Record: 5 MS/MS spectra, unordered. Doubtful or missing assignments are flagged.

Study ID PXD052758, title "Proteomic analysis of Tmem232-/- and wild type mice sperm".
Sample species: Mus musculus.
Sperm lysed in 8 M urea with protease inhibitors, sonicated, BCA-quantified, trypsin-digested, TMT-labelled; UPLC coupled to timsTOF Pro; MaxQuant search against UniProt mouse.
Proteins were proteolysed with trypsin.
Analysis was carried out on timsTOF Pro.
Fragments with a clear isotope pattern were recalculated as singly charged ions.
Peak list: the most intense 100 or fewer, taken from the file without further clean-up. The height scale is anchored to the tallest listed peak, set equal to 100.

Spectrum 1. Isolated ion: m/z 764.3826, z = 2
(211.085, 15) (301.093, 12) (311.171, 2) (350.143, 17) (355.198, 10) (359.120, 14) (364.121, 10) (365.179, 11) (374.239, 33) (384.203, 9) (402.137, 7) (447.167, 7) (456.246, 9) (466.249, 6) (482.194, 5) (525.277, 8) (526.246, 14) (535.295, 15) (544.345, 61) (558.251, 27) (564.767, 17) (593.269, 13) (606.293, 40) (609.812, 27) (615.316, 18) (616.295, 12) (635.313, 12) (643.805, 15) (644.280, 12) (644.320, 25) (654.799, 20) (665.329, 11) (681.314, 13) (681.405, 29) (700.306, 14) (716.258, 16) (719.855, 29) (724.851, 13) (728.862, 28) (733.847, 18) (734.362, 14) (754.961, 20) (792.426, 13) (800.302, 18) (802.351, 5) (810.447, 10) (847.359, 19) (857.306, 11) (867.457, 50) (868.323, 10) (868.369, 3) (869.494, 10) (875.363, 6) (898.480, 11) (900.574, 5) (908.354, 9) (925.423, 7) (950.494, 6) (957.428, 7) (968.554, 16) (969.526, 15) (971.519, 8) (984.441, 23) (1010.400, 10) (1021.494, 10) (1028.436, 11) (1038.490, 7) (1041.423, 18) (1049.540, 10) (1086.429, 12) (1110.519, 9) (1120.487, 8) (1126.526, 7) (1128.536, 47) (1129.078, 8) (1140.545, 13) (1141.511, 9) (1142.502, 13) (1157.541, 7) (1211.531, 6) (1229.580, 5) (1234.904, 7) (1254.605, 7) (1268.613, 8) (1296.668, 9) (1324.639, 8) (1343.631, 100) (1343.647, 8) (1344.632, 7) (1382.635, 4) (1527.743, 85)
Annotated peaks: y_4+ = 374.239, y_6+ = 544.345, y_7+ = 681.405, y_8+ = 810.447, y_9+ = 867.457, y_11+ = 1128.536, y_11++ = 564.767, y_12+ = 1229.580, y_13++ = 643.805, y_14+ = 1343.631, y_15++ = 728.862, b_9+ = 847.359, b_11+ = 1041.423, b_13+ = 1211.531, b_14+ = 1324.639, y_8-H2O+ = 792.426, y_10-H2O+ = 950.494, y_11-H2O+ = 1110.519, y_12-H2O++ = 606.293, y_13-H2O+ = 1268.613, y_15-H2O++ = 719.855, b_8-H2O+ = 700.306, prec+ = 1527.743, y_14+ 13C = 1344.632
Best match: ALGGTC(cam)TGEHGIGLGK
How sure: 0.99
Elemental formula: C63H106N20O22S; Calculated monoisotopic mass: 1526.7511 Da; Bonds covered: 13 of 15; Neutral mass: 1526.751 Da

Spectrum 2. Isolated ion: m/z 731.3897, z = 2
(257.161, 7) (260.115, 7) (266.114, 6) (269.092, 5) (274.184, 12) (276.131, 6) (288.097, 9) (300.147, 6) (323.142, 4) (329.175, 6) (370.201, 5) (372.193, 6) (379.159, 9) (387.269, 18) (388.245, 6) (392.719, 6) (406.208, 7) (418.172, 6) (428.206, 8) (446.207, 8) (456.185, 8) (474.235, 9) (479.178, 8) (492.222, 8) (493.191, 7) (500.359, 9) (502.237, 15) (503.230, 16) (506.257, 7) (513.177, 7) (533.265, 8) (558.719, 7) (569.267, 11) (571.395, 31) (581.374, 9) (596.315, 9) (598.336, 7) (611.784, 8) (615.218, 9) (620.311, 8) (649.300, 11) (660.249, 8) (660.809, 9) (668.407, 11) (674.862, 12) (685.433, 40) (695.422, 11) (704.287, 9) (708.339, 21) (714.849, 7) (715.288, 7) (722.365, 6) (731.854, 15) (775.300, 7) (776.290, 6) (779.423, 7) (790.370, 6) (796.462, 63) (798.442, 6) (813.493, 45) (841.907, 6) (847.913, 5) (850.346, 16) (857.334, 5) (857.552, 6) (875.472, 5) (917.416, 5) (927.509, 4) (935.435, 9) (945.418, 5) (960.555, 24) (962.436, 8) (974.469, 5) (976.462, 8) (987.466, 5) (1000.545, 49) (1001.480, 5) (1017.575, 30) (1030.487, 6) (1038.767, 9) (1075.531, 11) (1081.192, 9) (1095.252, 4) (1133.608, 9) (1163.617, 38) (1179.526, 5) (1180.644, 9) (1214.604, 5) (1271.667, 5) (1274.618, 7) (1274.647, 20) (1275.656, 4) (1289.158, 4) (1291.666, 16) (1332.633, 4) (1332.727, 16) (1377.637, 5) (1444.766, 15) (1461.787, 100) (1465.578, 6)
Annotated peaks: y_2+ = 274.184, y_3+ = 387.269, y_4+ = 500.359, y_5+ = 571.395, y_6+ = 685.433, y_7+ = 813.493, y_8+ = 960.555, y_9+ = 1017.575, y_10+ = 1180.644, y_11+ = 1291.666, y_12++ = 674.862, b_5+ = 502.237, b_6+ = 649.300, b_9+ = 962.436, b_10+ = 1075.531, y_2-NH3+ = 257.161, y_6-NH3+ = 668.407, y_7-NH3+ = 796.462, y_9-NH3+ = 1000.545, y_10-NH3+ = 1163.617, y_11-NH3+ = 1274.647, b_9-NH3+ = 945.418, a_5+ = 474.235, prec+ = 1461.787, internal FQ = 276.131, y_11-NH3+ 13C = 1275.656
Best match: LGE(-h2o)YGFQNAILVR
How sure: 0.70
Alternative assignments: LGE(-h2o)YGFQNALIVR 0.20
Leucine and isoleucine cannot be told apart here.
Neutral mass: 1460.765 Da

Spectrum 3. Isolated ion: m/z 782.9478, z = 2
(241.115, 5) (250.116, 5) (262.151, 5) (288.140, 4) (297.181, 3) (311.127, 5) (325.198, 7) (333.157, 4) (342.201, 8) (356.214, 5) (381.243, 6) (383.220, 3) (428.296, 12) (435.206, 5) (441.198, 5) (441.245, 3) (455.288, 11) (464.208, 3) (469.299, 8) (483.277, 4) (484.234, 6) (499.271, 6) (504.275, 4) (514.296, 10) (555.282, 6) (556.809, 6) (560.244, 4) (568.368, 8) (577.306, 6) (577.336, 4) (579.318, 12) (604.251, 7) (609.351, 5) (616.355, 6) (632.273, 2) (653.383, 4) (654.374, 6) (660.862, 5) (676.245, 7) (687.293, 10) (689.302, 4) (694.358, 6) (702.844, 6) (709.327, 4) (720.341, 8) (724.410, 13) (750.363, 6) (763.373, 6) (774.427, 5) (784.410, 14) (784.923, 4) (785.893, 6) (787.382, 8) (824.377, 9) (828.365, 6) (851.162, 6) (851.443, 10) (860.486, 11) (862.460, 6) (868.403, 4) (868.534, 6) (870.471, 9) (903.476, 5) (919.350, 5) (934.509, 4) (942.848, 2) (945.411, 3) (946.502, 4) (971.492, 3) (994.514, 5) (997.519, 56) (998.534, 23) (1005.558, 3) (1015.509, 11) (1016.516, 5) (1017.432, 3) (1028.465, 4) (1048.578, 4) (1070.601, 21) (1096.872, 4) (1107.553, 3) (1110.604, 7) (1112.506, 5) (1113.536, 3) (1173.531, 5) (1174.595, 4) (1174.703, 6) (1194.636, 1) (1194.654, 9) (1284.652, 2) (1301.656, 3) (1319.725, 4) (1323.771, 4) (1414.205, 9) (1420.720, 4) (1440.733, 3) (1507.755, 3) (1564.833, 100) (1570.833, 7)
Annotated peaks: y_4+ = 514.296, y_7+ = 787.382, y_9+ = 997.519, y_9++ = 499.271, y_10+ = 1110.604, b_3+ = 342.201, b_4+ = 455.288, b_5+ = 568.368, y_12-NH3++ = 653.383, prec-NH3++ = 774.427
Best match: IEVLLPLGTDPELR
How sure: 0.50
Neutral mass: 1563.881 Da

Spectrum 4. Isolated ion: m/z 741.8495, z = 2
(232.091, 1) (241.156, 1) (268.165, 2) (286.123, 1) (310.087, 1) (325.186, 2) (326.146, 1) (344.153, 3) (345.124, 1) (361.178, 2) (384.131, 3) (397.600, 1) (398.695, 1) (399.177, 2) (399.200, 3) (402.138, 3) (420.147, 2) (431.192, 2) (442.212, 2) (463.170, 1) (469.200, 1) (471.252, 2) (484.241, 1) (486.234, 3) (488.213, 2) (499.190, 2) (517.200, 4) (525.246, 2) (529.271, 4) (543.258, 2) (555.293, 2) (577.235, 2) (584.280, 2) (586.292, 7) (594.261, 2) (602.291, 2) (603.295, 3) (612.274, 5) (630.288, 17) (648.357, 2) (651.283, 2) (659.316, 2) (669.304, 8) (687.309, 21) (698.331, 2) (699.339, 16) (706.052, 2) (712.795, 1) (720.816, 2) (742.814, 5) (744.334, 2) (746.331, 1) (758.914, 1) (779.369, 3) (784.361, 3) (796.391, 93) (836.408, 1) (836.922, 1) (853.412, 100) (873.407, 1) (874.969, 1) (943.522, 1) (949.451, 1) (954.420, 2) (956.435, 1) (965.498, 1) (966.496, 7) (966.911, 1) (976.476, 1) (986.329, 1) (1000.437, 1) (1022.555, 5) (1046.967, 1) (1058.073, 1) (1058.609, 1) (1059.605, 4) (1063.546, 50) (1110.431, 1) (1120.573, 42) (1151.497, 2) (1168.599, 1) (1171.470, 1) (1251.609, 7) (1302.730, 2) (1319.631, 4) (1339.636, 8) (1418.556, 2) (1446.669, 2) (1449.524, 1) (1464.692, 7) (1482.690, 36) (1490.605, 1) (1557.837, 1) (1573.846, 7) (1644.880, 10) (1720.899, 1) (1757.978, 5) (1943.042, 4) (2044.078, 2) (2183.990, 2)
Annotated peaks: y_3+ = 361.178, y_5+ = 529.271, y_6+ = 586.292, y_7+ = 699.339, y_8+ = 796.391, y_8++ = 398.695, y_9+ = 853.412, y_10+ = 966.496, y_11+ = 1063.546, y_12+ = 1120.573, y_13+ = 1251.609, y_15++ = 698.331, b_3+ = 232.091, b_5+ = 420.147, b_6+ = 517.200, b_7+ = 630.288, b_8+ = 687.309, b_9+ = 784.361, b_11+ = 954.420, y_3-NH3+ = 344.153, y_8-NH3+ = 779.369, b_4-H2O+ = 345.124, b_5-H2O+ = 402.138, b_6-H2O+ = 499.190, b_7-H2O+ = 612.274, b_8-H2O+ = 669.304, a_7+ = 602.291, a_8+ = 659.316, prec+ = 1482.690, internal GPI = 268.165, internal GPIG = 325.186
Best match: SGSMGPIGPP(ox)GPAGER
How sure: 0.75
Neutral mass: 1481.684 Da

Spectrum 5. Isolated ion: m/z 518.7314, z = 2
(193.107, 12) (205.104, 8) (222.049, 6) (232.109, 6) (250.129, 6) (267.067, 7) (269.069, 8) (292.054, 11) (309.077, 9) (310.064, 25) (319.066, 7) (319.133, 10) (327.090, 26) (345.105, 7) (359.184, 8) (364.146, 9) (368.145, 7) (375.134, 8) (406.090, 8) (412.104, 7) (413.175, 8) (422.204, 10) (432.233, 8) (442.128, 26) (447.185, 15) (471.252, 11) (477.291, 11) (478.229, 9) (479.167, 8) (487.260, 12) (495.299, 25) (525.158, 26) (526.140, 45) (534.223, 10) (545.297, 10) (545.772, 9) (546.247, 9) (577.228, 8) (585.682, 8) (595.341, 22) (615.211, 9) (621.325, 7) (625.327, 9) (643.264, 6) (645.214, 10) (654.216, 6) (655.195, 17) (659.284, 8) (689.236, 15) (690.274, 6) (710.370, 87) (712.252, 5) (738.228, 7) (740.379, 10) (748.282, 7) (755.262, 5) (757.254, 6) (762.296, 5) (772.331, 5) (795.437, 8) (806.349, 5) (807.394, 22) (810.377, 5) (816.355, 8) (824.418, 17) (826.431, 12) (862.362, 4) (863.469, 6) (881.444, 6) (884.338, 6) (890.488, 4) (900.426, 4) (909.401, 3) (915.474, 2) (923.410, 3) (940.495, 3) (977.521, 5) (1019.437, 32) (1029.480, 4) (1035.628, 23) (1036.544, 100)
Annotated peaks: -
Best match: unassigned
Neutral mass: 1035.448 Da